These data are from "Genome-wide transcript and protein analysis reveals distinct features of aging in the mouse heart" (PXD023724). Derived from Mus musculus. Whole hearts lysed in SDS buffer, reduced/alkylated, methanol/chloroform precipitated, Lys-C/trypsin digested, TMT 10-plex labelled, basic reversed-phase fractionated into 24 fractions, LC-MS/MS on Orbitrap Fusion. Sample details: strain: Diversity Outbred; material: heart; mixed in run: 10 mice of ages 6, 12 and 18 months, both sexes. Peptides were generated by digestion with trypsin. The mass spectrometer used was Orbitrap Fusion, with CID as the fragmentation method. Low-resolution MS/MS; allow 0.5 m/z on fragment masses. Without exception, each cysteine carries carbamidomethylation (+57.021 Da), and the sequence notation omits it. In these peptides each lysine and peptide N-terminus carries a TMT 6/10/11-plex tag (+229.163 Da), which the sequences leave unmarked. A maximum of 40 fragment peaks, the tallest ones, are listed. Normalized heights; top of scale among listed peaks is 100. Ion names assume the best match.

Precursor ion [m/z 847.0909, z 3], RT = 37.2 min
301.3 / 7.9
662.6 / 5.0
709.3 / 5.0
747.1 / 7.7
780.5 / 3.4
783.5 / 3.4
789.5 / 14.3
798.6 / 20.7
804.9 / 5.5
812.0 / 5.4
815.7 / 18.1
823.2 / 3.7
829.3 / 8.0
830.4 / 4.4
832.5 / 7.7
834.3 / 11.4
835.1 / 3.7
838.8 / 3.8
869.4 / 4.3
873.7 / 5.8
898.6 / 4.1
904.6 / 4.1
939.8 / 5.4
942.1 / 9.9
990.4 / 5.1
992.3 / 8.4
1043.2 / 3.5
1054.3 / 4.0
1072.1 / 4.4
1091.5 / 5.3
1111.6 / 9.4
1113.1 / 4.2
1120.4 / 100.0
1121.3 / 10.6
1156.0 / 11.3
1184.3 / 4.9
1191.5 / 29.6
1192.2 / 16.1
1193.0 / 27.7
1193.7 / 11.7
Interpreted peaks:
662.6,y4
823.2,y16^2+
898.6,y17^2+
942.1,y18^2+
1120.4,y21^2+
301.3,b1
1054.3,b20^2+
Interpretation: APCVSESQSAGAGPANAATQGK, carrying a sodium ion in place of a proton (+21.982 Da) at an undetermined site
Confidence: weak
Measured neutral mass: 2538.251 Da